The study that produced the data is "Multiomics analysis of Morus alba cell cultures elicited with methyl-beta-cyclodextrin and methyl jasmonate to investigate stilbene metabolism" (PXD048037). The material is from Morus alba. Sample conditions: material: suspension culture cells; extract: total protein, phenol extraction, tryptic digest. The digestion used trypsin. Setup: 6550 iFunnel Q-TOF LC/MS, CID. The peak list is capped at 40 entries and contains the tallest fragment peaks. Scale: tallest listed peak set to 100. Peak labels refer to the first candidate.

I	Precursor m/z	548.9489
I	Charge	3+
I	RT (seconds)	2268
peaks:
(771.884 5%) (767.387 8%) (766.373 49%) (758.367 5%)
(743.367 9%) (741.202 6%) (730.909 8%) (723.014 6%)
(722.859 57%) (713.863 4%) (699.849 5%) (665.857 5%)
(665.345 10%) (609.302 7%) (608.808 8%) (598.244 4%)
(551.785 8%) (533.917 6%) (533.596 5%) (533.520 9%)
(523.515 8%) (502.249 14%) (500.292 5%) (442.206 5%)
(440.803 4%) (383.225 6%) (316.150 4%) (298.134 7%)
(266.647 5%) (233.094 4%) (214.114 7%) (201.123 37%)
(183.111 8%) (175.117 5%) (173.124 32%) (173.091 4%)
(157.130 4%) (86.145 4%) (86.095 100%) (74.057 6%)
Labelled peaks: {"immonium L/I": 86.095, "y1": 175.117, "b2-18": 183.111, "b2": 201.123, "y4^2": 266.647, "b3-18": 298.134, "b3": 316.150, "y8^2": 502.249, "y9^2": 551.785, "y10^2": 608.808, "y11^2": 665.345, "y12-18^2": 713.863, "y12^2": 722.859, "y13^2": 766.373}
Proposed peptide: LSS(+27.99)INVENVESNRR (confidence 0.90)
Elemental formula: C66H113N23O26
Monoisotopic mass: 1643.8227 Da
Precursor error: +1.3 ppm
Explained intensity: 64%
Bond coverage: 8 of 13
Observed mass: 1643.825 Da